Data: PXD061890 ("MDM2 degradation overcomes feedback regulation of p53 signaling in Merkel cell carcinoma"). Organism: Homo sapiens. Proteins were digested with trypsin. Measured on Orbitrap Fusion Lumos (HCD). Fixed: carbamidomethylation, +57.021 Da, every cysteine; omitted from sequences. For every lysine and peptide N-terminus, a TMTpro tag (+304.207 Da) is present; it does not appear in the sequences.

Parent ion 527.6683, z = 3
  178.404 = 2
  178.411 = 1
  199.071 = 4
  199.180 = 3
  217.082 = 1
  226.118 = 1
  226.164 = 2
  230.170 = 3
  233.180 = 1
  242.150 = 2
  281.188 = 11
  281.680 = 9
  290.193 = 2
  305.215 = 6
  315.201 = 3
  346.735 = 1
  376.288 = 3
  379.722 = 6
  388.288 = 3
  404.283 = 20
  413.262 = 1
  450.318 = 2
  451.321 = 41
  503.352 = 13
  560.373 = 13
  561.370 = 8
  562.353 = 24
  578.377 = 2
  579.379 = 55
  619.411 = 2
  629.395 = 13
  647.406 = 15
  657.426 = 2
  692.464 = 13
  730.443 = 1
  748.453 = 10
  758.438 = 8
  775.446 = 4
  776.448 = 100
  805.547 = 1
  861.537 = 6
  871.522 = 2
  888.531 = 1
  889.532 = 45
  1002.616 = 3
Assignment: VVGSELIQK
Assignment confidence: confident
Other contenders: none in contention
Modifications: only the fixed ones
Error: +2.3 ppm
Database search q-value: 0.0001
From protein: 26S proteasome regulatory subunit 4 (PSMC1, P62191)
Taxon: Homo sapiens
Measured neutral mass: 1579.983 Da
Residues the ladder does not order: none
Annotated peaks:
ion	m/z
y1	451.321
y1^2+	226.164
y2	579.379
y2^2+	290.193
y3	692.464
y3^2+	346.735
y4	805.547
b1	404.283
b2	503.352
b3	560.373
b4	647.406
b5	776.448
b6	889.532
b7	1002.616
y2-18	561.370
y2-17	562.353
y2-17^2+	281.680
b4-18	629.395
b5-18	758.438
b6-18	871.522
a1	376.288
a4	619.411
a5	748.453
a6	861.537
SE-18 internal	199.071
SE internal	217.082
IQ internal	242.150
cleaved tag	305.215